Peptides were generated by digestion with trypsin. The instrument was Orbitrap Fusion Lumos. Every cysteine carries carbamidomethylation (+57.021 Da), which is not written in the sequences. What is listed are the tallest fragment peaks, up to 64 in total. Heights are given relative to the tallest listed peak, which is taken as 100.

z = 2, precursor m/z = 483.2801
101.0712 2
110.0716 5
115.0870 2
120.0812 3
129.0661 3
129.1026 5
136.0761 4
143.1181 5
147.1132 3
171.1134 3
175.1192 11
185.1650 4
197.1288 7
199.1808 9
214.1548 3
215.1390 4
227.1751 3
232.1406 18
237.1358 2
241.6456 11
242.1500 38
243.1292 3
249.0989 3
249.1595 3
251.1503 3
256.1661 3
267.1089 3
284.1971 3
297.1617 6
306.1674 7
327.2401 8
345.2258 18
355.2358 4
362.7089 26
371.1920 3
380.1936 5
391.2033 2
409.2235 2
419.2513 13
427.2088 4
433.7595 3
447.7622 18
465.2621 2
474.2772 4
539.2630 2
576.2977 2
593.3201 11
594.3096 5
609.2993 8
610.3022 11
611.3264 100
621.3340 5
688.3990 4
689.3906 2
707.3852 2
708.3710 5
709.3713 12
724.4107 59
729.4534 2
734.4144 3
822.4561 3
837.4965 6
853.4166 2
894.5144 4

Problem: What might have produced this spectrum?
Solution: AGLIEHLGR
Confidence: very high
Close rivals: none found

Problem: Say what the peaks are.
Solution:
- a2+, 101.0712
- H immonium, 110.0716
- b2+, 129.0661
- int. GL-CO, 143.1181
- int. GL, 171.1134
- y1+, 175.1192
- int. LI-CO, 199.1808
- a3+, 214.1548
- int. LI, 227.1751
- y2+, 232.1406
- y4++, 241.6456
- b3+, 242.1500
- int. EH-H2O, 249.0989
- int. HL, 251.1503
- int. EH, 267.1089
- int. GLI, 284.1971
- y5-H2O++, 297.1617
- y5++, 306.1674
- a4+, 327.2401
- y3+, 345.2258
- b4+, 355.2358
- y6++, 362.7089
- int. IEH, 380.1936
- y7++, 419.2513
- y8++, 447.7622
- y4-NH3+, 465.2621
- prec-H2O++, 474.2772
- y5-H2O+, 593.3201
- y5+, 611.3264
- b6+, 621.3340
- y6-NH3+, 707.3852
- y6+, 724.4107
- b7+, 734.4144
- y7+, 837.4965
- y8+, 894.5144

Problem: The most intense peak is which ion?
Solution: The m/z 611.3264 peak is y5+, meaning the last 5 residues (EHLGR), charge 1+.

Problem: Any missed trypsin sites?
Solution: No.